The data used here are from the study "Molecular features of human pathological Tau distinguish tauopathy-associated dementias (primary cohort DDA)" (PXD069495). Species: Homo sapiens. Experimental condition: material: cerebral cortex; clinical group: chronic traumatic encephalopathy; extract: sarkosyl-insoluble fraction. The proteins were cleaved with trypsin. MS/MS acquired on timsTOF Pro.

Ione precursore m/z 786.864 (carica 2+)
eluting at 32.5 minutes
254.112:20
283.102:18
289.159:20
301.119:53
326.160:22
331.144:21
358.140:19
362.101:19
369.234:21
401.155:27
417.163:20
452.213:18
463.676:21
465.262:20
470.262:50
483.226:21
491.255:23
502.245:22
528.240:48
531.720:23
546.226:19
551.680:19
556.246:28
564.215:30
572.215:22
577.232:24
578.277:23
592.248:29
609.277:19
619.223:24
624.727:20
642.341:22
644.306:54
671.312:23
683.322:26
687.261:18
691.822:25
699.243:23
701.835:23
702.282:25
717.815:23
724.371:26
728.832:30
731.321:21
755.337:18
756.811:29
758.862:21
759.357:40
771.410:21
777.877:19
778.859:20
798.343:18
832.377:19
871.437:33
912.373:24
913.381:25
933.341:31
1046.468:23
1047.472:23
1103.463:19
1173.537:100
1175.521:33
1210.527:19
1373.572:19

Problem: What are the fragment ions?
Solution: y4+ (470.262); y5+ +C[Propionamide] (644.306); y7+ +LN (871.437); y9+ +QC[Propionamide] (1173.537); b5+ (528.240); b6+ +C[Propionamide] (702.282); b9+ +LNC[Propionamide] (1103.463); b3-H2O+ (283.102); b7-NH3+ (798.343)

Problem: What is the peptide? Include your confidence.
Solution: DGQVQC[Propionamide]LNC[Propionamide]PEPK, confident

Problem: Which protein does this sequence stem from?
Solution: E3 ubiquitin-protein ligase RNF14 (RNF14, Q9UBS8), residues 257 to 269.

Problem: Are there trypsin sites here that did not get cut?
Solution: None.

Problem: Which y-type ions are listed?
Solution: y4, y5, y7 and y9.

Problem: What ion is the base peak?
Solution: The signal at m/z 1173.537 corresponds to y9+, namely the last 9 residues (QCLNCPEPK), charge 1+.